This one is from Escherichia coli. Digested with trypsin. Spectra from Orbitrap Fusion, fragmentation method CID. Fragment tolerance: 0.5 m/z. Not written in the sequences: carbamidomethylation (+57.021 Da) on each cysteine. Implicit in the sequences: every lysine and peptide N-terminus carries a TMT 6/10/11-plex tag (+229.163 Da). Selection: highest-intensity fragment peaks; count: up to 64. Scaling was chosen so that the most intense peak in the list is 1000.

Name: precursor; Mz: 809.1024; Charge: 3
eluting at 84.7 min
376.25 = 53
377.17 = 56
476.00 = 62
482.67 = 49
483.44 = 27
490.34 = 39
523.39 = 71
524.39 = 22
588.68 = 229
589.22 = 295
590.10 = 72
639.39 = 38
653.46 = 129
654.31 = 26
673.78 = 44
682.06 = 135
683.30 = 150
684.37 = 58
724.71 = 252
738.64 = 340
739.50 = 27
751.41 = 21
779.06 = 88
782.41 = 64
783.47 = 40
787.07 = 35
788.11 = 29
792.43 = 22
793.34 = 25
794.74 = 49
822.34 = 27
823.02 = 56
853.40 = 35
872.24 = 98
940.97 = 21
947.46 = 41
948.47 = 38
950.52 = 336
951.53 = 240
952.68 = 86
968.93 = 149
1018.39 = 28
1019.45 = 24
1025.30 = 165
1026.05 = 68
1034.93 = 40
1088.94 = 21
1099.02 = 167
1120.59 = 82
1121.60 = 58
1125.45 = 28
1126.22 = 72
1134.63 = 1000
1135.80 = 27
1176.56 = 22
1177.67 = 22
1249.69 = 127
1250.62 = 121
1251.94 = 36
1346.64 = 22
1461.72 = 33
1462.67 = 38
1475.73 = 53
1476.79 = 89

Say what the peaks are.
- y1 +K, 376.25
- y2 +F, 523.39
- y4 +VC, 782.41
- y5 +A, 853.40
- y6 +P, 950.52
- y8 +GI, 1120.59
- y9 +E, 1249.69
- y11 +PD, 1461.72
- y15++, 968.93
- b1 +F, 377.17
- b2 +I, 490.34
- b4 +CT, 751.41
- b8, 1176.56
- b8++, 589.22
- b9++ +E, 653.46
- b10++ +G, 682.06
- b11 +I, 1475.73
- b11++, 738.64
- b12++ +P, 787.07
- b13++ +A, 822.34
- b14++ +V, 872.24
- y10-H2O, 1346.64
- b6-NH3, 947.46
- y3 or y10++, 683.30
- y16++ or b16++, 1025.30
- y2 isotope, 524.39
- y4 isotope, 783.47
- y6 isotope, 951.53
- y8 isotope, 1121.60
- y9 isotope, 1250.62

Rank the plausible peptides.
{"FICTGRPDEGIPAVCFK": "very strong, 99%"}